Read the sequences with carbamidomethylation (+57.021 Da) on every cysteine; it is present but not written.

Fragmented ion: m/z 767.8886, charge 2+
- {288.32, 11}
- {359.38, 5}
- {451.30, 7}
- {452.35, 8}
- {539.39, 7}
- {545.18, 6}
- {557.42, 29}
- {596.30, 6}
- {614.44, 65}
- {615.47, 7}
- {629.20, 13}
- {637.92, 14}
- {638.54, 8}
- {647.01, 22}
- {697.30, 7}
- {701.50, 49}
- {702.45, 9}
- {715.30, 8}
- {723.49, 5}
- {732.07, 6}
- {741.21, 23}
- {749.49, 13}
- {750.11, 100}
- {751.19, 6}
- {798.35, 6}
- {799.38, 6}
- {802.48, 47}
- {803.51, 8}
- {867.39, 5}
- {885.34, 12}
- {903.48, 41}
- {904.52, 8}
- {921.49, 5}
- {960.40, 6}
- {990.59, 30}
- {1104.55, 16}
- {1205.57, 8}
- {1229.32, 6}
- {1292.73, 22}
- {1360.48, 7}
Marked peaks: 288.32 y2; 359.38 y3; 557.42 y5; 614.44 y6; 701.50 y7; 802.48 y8; 903.48 y9; 452.35 y9^2; 990.59 y10; 1104.55 y11; 1205.57 y12; 1292.73 y13; 647.01 y13^2; 545.18 b5; 921.49 b9; 539.39 y5-H2O; 637.92 y13-H2O^2; 715.30 b7-H2O; 960.40 b10-H2O; 702.45 y7+i; 803.51 y8+i; 904.52 y9+i
Interpretation: IESTNSTTSGPTALR
How sure: 99%
Calculated monoisotopic mass: 1533.7635 Da; Precursor mass error: -0.5 ppm; Matched intensity: 64%; Bond coverage: 11 of 14; Neutral mass: 1533.763 Da; Residues the ladder does not order: I1-E2, P11-T12, L14-R15

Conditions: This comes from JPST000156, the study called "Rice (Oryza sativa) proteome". The sample material stems from Oryza sativa. Recorded for this sample: material: undifferentiated cultured cells; extract: tryptic digest. Peptides were produced with trypsin as the protease. Note that the instrument was LTQ Orbitrap. Low-resolution MS/MS; allow 0.5 m/z on fragment masses.